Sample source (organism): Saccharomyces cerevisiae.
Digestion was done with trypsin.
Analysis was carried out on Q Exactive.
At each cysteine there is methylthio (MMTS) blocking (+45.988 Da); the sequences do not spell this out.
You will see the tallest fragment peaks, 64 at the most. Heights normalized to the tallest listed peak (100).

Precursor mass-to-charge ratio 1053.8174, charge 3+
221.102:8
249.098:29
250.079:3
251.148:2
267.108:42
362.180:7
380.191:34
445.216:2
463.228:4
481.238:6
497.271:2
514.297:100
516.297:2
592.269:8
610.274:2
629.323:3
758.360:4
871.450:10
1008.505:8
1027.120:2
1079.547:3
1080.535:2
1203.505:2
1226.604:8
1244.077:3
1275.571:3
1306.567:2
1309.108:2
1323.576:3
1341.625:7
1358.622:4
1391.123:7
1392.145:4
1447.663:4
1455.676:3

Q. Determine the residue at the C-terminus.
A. Arginine (R)

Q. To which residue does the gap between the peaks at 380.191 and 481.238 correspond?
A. A gap of 101.047 fits threonine (T), residue mass 101.048.

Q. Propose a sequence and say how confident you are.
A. EHLTEGGNM(ox)AFHNHLNDFAHIEDPLER
Assignment confidence: very strong

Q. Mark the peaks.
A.
ion	m/z
y4	514.297
b2	267.108
b3	380.191
b2-H2O	249.098
y7	871.450
y10	1226.604
y8	1008.505
b5-H2O	592.269
b3-H2O	362.180
y11	1341.625
b4	481.238
b4-H2O	463.228
y6	758.360
y12	1455.676
y9	1079.547
y22^2	1275.571
y5	629.323
b23^2	1323.576
b11	1203.505
internal-HL	251.148
b5	610.274
y4-NH3	497.271

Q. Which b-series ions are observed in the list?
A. b2, b3, b4, b5, b11 and b23.

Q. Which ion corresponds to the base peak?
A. What appears at m/z 514.297 is y4, namely the last 4 residues (PLER), charge 1+.

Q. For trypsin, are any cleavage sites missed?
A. No missed cleavages.